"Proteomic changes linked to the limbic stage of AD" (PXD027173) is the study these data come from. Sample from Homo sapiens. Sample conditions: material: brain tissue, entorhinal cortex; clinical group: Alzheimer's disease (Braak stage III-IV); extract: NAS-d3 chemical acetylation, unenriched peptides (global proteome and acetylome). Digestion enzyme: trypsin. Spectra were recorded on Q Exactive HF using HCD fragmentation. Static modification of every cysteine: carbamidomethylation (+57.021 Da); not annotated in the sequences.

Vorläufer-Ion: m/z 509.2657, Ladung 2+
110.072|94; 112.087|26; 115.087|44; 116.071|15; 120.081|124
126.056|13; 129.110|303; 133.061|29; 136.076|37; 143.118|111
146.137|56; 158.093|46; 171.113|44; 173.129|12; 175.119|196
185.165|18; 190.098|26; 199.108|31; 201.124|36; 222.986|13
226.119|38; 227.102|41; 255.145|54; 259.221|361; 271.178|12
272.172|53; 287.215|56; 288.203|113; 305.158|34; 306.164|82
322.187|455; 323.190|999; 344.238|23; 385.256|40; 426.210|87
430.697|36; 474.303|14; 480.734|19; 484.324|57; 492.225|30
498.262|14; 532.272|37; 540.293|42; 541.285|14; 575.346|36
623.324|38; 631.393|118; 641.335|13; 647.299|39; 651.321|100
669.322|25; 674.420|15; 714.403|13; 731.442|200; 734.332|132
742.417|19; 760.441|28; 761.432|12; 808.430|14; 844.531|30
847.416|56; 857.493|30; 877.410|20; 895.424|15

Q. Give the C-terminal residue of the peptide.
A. Arginine (R)

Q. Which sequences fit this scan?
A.
1. GLLSDEDLR [almost certain, 99%]

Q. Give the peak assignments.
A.
175.12,y1
734.33,y6
288.20,y2
143.12,a2
847.42,y7
158.09,y1-NH3
171.11,b2
647.30,y5
532.27,y4
112.09,Imm-R-NH3
271.18,y2-NH3
Probable co-eluting peptide: ESARPQPEFVLPR, 3+, precursor 509.28. Ions: y2 272.17, y3 385.26, y4 484.32, y5 631.39, y7 857.49, b8 895.42